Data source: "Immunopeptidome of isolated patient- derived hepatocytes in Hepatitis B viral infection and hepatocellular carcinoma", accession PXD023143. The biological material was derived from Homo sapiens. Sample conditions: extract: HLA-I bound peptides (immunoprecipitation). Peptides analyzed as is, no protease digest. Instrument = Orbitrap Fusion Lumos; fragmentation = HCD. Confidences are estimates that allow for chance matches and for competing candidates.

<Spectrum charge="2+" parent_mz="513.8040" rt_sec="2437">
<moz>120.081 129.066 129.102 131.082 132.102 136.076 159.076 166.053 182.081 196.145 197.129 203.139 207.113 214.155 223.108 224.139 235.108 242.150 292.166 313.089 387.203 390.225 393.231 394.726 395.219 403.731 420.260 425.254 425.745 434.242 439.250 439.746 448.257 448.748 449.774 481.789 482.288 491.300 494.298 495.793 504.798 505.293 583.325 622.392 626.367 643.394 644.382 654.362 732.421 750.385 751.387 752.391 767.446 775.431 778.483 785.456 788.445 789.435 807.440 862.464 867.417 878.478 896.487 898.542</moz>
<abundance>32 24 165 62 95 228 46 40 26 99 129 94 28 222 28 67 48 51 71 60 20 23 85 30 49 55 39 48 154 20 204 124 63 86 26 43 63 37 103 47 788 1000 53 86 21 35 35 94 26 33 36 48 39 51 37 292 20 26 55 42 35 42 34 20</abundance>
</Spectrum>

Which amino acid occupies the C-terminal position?
The residue is leucine or isoleucine (L/I).

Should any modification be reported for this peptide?
None to report.

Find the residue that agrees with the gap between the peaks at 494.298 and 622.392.
The observed gap, 128.094, agrees with the residue mass of lysine (K), 128.095.

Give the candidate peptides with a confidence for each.
QIYKKYAL
Match probability: 99%

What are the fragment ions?
y1 132.102, y2 203.139, y4 494.298, y5 622.392, y6 785.456, y6++ 393.231, y7 898.542, y7++ 449.774, b2 242.150, b7++ 448.257, b2-H2O 224.139, b3-H2O 387.203, b5-H2O 643.394, b5-NH3 644.382, b6-NH3 807.440, b6-H2O++ 403.731, b7-NH3 878.478, b7-H2O++ 439.250, b7-NH3++ 439.746, a2 214.155, p-H2O++ 504.798, p-NH3++ 505.293, internal-YA-CO 207.113, internal-YA 235.108, internal-YK 292.166, internal-YKK 420.260, internal-KKYA 491.300, internal-YKKY 583.325, immonium Y 136.076

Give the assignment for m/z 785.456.
Peak m/z 785.456 -> y6: the last 6 residues (YKKYAL), charge 1+.

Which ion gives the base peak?
The peak at m/z 505.293 is p-NH3++: the whole peptide after loss of ammonia.

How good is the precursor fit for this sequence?
The deviation from the calculated m/z of 513.8028 is +2.4 ppm.

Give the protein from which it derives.
Sister chromatid cohesion protein PDS5 homolog B (PDS5B, Q9NTI5), residues 414 to 421.